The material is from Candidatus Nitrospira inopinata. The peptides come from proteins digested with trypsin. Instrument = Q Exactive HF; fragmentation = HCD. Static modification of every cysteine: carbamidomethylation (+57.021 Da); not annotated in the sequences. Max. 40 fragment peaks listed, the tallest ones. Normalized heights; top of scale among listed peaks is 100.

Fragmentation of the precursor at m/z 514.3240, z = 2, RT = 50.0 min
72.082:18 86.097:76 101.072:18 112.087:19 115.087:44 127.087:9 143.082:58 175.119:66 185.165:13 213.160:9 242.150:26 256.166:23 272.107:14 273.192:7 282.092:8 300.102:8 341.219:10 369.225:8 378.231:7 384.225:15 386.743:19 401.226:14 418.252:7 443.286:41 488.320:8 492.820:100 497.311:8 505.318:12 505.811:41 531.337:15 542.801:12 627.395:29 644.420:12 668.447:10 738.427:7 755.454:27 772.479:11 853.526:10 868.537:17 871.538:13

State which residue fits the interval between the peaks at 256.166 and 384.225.
The spacing of 128.059 matches glutamine (Q), whose residue mass is 128.059.

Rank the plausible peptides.
(carb)-VLQILSRR (good)

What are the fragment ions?
Imm-V: 72.082
Imm-L/I: 86.097
Imm-Q: 101.072
Imm-R-NH3: 112.087
a1: 115.087
b1: 143.082
y1: 175.119
internal LQ: 242.150
b2: 256.166
y6-NH3^2+: 378.231
b3: 384.225
y6^2+: 386.743
y3-NH3: 401.226
y3: 418.252
y7^2+: 443.286
b4: 497.311
parent-H2O^2+: 505.318
parent-NH3^2+: 505.811
y4: 531.337
y5-NH3: 627.395
y5: 644.420
y6-NH3: 755.454
y6: 772.479
b7: 853.526
y7-NH3: 868.537

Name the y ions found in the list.
y1, y3, y4, y5, y6 and y7.

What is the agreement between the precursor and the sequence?
The expected m/z is 514.3222, making the error +3.5 ppm.

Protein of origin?
Negative regulator of genetic competence ClpC/MecB (clpC, A0A0S4KTH2), residues 189 to 196.

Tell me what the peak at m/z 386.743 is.
The m/z 386.743 peak is y6^2+, meaning the last 6 residues (QILSRR), charge 2+.